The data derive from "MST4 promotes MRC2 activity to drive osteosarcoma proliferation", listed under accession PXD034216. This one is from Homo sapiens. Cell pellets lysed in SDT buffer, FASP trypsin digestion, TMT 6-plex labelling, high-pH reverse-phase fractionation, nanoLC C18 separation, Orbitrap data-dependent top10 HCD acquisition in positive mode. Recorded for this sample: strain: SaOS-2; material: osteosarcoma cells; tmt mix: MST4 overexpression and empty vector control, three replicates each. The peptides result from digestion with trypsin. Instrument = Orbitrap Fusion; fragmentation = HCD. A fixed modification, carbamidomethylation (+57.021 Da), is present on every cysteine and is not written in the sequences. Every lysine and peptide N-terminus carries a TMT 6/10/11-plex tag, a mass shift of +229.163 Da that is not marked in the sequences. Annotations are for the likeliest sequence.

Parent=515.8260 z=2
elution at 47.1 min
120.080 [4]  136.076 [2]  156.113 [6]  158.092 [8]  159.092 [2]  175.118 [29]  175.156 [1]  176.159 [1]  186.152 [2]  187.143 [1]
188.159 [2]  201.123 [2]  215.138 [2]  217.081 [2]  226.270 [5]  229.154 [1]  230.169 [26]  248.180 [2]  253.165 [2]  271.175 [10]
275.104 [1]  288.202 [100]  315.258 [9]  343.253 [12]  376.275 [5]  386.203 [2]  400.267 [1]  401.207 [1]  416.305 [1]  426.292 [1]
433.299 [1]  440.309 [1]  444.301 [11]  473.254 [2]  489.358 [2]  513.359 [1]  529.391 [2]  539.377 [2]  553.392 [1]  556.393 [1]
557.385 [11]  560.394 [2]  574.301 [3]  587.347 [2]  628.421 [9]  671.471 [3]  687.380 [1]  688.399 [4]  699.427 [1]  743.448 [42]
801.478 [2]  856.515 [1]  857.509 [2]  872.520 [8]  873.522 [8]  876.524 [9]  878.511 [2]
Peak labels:
| m/z | ion |
|---|---|
| 175.118 | y1 +R |
| 288.202 | y2 +L |
| 587.347 | y5 +LAD |
| 688.399 | y6 +T |
| 343.253 | b1 +L |
| 444.301 | b2 +T |
| 557.385 | b3 +L |
| 628.421 | b4 +A |
| 743.448 | b5 +D |
| 158.092 | y1-NH3 |
| 271.175 | y2-NH3 |
| 386.203 | y3-NH3 |
| 426.292 | b2-H2O |
| 539.377 | b3-H2O |
| 315.258 | a1 |
| 416.305 | a2 |
| 529.391 | a3 |
| 187.143 | internal-TL-CO |
| 215.138 | internal-TL |
| 230.169 | cleaved tag |
Best match: LTLADLR
Probability correct: 98%
Precursor error: -1.1 ppm
Share of listed intensity explained: 75%
Cleavages seen: 6 of 6
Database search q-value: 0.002
Protein: Transcription termination factor 2 (TTF2, Q9UNY4)
Protein positions: 1151-1157
Species: Homo sapiens
Residues the ladder does not order: none